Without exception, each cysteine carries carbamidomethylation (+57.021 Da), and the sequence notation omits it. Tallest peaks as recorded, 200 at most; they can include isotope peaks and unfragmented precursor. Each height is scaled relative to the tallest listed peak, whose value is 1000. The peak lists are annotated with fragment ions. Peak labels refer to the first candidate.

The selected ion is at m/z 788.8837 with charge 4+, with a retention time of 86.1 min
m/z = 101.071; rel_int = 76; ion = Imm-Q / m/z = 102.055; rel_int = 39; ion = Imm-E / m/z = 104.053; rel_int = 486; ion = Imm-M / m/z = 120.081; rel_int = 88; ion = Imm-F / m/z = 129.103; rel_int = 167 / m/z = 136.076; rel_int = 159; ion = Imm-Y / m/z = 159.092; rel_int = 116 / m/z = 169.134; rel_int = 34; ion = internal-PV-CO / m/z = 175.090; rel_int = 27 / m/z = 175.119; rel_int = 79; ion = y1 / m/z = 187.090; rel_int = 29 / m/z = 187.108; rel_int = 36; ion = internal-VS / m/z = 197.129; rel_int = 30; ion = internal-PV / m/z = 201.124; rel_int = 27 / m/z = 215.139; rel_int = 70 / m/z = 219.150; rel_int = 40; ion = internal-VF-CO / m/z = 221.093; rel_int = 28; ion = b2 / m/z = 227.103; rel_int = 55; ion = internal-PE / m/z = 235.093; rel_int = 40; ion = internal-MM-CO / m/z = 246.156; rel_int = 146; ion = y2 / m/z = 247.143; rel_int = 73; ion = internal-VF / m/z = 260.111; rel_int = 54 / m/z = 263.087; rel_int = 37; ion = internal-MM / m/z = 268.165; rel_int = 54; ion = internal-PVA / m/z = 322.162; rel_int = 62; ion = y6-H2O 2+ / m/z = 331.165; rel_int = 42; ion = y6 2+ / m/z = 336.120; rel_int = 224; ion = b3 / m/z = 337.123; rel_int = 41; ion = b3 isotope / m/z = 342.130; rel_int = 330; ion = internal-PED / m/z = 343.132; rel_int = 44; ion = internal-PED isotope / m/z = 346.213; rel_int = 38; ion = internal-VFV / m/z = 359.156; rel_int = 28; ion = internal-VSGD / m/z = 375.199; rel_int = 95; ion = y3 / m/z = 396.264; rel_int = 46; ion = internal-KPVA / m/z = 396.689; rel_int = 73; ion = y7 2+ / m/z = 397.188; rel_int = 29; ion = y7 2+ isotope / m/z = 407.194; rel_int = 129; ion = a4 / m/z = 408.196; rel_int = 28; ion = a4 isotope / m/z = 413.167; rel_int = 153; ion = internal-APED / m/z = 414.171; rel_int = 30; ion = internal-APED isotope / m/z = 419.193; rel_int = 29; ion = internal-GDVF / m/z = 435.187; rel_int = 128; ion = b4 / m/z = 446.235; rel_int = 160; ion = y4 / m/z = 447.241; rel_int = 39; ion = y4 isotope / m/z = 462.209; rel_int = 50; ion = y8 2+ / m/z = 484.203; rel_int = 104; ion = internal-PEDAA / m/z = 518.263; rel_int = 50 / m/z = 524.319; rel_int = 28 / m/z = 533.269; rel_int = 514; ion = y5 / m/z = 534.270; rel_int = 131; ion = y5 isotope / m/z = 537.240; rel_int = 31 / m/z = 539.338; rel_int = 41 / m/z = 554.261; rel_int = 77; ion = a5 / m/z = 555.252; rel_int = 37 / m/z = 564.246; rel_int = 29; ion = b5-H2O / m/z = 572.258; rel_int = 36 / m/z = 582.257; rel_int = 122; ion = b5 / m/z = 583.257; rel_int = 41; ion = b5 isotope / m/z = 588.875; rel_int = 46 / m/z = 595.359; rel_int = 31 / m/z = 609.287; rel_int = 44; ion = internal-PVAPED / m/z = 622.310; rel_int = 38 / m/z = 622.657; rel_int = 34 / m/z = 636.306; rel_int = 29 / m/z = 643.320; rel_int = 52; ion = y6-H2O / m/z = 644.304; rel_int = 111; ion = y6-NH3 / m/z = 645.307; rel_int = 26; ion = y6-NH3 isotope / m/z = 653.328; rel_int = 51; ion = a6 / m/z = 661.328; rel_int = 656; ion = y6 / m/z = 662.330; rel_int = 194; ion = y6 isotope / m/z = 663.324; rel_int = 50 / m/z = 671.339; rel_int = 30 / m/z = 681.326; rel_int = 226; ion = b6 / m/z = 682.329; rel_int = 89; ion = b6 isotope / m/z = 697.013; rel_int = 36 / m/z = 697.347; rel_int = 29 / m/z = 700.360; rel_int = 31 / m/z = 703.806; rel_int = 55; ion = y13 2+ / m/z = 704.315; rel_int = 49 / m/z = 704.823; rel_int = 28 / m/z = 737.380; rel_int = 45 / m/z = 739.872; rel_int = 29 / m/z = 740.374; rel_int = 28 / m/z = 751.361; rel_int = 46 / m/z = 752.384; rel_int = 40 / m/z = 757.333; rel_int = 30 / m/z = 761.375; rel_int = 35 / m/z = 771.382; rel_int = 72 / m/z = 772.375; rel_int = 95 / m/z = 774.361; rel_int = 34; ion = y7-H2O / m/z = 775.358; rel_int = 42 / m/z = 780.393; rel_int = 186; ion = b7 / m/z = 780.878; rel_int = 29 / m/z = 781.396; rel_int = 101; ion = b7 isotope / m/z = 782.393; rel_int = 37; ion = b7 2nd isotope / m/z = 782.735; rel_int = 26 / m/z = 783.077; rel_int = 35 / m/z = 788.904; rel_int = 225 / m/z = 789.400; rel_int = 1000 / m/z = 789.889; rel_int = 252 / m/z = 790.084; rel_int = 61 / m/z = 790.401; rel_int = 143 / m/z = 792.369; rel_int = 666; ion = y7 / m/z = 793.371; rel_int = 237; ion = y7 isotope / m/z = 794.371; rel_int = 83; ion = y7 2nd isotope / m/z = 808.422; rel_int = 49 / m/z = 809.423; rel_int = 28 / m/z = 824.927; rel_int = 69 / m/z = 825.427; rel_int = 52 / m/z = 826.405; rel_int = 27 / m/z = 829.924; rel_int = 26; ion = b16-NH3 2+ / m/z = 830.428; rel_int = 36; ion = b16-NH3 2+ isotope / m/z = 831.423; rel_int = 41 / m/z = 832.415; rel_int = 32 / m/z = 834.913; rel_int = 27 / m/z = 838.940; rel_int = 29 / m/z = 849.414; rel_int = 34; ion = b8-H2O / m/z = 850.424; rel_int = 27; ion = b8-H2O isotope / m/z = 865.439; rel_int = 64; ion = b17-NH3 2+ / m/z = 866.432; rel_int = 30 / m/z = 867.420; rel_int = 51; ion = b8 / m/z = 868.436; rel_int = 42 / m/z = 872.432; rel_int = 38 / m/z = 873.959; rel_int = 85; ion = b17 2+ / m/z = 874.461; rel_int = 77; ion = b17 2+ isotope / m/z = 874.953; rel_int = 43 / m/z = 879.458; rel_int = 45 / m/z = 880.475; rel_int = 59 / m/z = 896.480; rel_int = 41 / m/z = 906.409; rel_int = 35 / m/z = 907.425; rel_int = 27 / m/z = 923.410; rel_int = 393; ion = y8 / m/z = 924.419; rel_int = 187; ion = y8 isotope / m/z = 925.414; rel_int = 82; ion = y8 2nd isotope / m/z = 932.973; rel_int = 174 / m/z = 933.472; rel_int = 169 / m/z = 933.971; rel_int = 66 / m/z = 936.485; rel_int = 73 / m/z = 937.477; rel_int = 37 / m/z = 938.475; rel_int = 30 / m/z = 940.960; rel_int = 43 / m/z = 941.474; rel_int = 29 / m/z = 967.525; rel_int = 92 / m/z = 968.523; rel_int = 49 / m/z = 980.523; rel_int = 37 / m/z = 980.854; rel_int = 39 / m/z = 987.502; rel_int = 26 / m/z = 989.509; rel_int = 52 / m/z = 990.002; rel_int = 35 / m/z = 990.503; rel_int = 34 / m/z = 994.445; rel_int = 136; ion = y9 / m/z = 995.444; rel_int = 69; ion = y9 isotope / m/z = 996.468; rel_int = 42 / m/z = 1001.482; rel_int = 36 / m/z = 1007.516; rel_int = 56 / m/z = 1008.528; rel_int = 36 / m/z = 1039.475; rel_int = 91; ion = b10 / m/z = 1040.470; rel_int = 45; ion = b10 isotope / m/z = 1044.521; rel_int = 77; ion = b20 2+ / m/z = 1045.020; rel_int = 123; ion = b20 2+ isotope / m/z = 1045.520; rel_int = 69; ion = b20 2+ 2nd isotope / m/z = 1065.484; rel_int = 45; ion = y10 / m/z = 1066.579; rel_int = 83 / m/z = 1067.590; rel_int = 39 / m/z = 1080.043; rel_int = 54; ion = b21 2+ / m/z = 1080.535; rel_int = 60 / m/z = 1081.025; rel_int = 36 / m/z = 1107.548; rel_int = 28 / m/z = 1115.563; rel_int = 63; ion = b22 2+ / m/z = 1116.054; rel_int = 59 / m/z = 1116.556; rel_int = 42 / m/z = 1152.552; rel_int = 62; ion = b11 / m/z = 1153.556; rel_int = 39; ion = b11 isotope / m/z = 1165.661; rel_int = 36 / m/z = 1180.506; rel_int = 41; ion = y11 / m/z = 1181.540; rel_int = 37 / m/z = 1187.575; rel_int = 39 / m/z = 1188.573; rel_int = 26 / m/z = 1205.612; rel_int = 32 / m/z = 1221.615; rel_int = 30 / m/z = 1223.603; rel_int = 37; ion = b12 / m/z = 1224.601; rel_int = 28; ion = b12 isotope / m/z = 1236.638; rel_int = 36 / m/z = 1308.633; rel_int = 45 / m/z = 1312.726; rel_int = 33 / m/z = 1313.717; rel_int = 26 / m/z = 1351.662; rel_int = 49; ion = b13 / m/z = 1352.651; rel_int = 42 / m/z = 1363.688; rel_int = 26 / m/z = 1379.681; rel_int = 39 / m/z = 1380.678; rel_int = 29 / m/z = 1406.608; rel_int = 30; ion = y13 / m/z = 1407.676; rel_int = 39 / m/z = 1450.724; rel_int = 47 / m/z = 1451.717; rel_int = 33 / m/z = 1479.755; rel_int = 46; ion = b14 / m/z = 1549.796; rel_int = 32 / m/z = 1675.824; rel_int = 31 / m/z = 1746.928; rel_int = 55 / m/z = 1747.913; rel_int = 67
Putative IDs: {"YGDVFVVSGDLAQKPVAPEDAAMMQSAEAR": 0.99}
Modified residues: none
Bonds covered: 24 of 29
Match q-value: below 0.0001

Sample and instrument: Experimental condition: material: tempeh; extract: SDS lysate, S-Trap tryptic peptides. The peptides come from proteins digested with trypsin. Tandem mass spectra were obtained on Orbitrap Exploris 480 by means of HCD fragmentation.